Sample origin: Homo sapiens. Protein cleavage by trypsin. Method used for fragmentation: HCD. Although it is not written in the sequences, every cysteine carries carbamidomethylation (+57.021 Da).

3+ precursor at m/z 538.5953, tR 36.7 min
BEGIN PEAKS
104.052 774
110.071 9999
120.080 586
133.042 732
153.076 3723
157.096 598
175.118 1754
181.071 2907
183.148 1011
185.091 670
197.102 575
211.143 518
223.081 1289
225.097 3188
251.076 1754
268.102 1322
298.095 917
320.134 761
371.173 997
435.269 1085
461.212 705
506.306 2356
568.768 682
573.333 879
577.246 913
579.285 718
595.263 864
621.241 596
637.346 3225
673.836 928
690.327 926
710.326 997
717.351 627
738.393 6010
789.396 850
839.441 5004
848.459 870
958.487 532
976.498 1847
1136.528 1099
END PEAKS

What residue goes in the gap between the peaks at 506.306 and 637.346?
The spacing comes out at 131.040. That corresponds to methionine (M), residue mass 131.040.

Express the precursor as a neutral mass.
First m/z − 1.00728, then × 3: 1612.764 Da.

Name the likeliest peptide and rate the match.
{"[+43.0058]-HSPICHTTMAFLR": "99%"}

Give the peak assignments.
104.052 [imm(M)], 110.071 [imm(H)], 120.080 [imm(F)], 133.042 [imm(C(cam))], 153.076 [a1+], 157.096 [int SP-CO], 175.118 [y1+], 181.071 [b1+], 183.148 [int PI-CO], 185.091 [int SP], 211.143 [int PI], 268.102 [b2+], 298.095 [int CH], 371.173 [int PIC], 435.269 [y3+], 506.306 [y4+], 568.768 [y9++], 637.346 [y5+], 673.836 [y11++], 710.326 [int PICHTT], 717.351 [y12++], 738.393 [y6+], 839.441 [y7+], 958.487 [y8-H2O+], 976.498 [y8+], 1136.528 [y9+]